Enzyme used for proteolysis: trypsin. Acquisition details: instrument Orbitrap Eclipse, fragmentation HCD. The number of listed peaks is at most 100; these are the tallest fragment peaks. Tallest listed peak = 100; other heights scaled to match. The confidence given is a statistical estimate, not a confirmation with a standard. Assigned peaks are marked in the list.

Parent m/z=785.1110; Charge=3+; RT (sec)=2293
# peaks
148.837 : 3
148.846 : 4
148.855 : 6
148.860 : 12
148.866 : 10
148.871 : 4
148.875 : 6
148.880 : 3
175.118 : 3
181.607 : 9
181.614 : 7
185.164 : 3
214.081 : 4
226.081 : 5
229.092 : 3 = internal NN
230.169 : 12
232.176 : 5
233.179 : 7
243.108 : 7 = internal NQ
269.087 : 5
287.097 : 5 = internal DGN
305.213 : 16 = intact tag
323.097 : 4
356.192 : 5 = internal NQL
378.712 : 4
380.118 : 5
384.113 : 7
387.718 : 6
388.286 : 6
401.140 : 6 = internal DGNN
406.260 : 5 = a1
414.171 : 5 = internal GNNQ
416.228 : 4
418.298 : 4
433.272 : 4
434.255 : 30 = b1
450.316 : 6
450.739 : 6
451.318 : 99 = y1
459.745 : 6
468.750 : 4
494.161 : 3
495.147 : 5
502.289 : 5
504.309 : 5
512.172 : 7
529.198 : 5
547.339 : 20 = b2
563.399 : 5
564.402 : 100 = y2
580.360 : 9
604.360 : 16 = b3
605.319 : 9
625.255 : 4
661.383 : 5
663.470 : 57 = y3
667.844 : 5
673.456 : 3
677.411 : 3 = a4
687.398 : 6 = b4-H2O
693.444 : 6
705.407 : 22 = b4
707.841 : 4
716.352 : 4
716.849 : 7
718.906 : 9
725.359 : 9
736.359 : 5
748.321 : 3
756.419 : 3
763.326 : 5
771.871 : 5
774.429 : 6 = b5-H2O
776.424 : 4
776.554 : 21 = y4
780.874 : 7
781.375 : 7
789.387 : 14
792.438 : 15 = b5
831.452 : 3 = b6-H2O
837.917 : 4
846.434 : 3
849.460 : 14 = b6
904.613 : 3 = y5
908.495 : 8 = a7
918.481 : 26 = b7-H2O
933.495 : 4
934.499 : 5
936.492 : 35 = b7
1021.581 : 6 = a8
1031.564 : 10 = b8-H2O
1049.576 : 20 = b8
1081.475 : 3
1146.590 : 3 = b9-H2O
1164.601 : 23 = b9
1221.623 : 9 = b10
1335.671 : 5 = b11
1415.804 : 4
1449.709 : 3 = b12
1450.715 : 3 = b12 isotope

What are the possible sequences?
(+304.21)-ELGTSGSIDGNNQLVIK(+304.21)
ID confidence: secure
Not ruled out: none in contention

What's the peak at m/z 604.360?
It is b3 at m/z 604.360: the first 3 residues (ELG), charge 1+.

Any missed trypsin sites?
No.